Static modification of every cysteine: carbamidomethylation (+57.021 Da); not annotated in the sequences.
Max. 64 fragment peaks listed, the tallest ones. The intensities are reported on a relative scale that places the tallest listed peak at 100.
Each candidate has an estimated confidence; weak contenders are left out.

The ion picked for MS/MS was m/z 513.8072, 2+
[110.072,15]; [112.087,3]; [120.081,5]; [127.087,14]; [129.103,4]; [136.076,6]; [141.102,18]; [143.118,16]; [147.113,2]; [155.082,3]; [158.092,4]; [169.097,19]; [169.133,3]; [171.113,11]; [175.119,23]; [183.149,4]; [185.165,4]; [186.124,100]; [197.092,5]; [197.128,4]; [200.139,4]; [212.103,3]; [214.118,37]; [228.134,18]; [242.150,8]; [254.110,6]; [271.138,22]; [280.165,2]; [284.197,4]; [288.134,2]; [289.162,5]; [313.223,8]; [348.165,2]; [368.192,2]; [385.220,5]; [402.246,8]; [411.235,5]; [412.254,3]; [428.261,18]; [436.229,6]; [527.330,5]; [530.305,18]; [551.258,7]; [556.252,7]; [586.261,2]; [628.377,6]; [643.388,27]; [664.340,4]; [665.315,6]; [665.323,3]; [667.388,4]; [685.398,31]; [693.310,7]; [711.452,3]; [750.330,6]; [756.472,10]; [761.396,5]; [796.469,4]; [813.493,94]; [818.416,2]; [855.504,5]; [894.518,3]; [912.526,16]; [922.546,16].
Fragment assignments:
m/z 175.119: y1
m/z 289.162: y2
m/z 402.246: y3
m/z 530.305: y4
m/z 643.388: y5
m/z 756.472: y6
m/z 813.493: y7
m/z 214.118: b2
m/z 271.138: b3
m/z 158.092: y1-17
m/z 385.220: y3-17
m/z 796.469: y7-17
m/z 197.092: b2-17
m/z 254.110: b3-17
m/z 186.124: a2
m/z 143.118: internal GL-28
m/z 171.113: internal GL
m/z 200.139: internal LN-28
m/z 228.134: internal LN
m/z 242.150: internal IQ
m/z 284.197: internal GLI
m/z 412.254: internal GLIQ
m/z 112.087: imm(R-17)
Match: NVGLIQLNR (secure, 99%)
Theoretical neutral mass: 1025.5982 Da; Precursor mass error: +1.6 ppm; Explained intensity: 60%; Bond coverage: 7 of 8; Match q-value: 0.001; Measured neutral mass: 1025.600 Da

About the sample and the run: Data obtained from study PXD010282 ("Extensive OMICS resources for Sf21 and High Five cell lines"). The study's record names Spodoptera frugiperda and Trichoplusia ni. Cleaved with trypsin. The peak lists were processed by MaxQuant, which moves fragments of known charge to their 1+ m/z.